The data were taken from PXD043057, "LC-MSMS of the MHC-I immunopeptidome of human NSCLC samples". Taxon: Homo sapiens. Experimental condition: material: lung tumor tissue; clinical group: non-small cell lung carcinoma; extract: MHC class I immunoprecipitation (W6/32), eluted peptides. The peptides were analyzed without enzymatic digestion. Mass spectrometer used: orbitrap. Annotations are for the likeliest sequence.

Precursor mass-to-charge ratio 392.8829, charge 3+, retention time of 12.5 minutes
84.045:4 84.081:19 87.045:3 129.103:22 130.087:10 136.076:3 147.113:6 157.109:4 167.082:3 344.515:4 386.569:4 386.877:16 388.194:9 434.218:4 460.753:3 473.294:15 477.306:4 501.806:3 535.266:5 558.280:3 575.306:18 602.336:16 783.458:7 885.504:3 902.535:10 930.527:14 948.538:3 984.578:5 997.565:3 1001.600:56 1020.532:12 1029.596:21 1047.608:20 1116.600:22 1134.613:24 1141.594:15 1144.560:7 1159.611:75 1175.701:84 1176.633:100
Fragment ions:
mz,ion
84.05,immonium E-H2O
157.11,b2^2
386.88,prec-H2O^3
388.19,b6^2
473.29,y4
558.28,b4-NH3
575.31,b4
602.34,y5
1020.53,y8
1176.63,prec
Suggested sequence: RRFDEARAR, 90%
PTMs: none; Chemical formula: C48H81N21O14; Calculated monoisotopic mass: 1175.6272 Da; Precursor error: -0.3 ppm; Share of listed intensity explained: 30%; Backbone bonds with an ion: 5 of 8; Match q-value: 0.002; Source protein: Protein kinase C eta type (PRKCH, P24723); Observed mass: 1175.627 Da; Order taken from the database: F3-D4, R7-R9